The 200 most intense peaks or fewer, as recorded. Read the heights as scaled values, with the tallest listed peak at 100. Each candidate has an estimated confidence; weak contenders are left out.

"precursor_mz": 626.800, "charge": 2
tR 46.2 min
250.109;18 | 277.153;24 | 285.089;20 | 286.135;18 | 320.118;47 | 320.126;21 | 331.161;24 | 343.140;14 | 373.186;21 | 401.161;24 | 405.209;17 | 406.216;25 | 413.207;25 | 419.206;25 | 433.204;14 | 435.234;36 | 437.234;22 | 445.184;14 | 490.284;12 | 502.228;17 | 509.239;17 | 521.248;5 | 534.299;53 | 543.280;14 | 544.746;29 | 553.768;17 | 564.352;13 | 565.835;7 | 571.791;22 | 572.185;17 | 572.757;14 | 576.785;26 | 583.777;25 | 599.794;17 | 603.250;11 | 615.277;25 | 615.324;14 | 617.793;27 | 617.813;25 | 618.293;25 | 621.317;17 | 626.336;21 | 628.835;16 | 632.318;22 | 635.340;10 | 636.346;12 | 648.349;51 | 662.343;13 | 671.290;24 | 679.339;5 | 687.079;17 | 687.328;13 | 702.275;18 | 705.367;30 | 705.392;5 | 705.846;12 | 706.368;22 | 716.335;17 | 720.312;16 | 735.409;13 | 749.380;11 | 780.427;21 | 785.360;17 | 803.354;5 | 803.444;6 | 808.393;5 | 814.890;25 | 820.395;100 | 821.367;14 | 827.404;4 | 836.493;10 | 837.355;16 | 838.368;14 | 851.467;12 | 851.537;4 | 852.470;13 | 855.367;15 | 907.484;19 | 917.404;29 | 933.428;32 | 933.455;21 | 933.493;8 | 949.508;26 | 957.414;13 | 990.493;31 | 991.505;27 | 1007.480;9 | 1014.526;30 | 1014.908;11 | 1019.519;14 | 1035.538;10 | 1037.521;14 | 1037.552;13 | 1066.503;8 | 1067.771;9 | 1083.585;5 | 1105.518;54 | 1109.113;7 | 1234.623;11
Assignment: FN[Deamidated]GIDGNVYPR (prob. 0.99)
PTMs: deamidation on N2; Chemical formula: C56H81N15O18; Calculated mass: 1251.5884 Da; Matched intensity: 30%; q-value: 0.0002; Measured neutral mass: 1251.585 Da; Order not shown by the fragments: Y9-R11
Peak assignments: 320.126 = b3; 405.209 = a4; 433.204 = b4; 435.234 = y3; 534.299 = y4; 544.746 = y10-NH3++; 617.793 = parent-H2O++; 618.293 = parent-H2O++ isotope; 648.349 = y5; 702.275 = b7-NH3; 705.367 = y6; 706.368 = y6 isotope; 803.354 = y7-NH3; 820.395 = y7; 933.493 = y8; 990.493 = y9; 991.505 = y9 isotope; 1105.518 = y10

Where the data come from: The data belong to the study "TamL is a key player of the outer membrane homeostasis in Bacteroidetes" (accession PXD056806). Sample: Flavobacterium johnsoniae. Peptides were produced with trypsin as the protease. Acquisition was done on timsTOF Pro.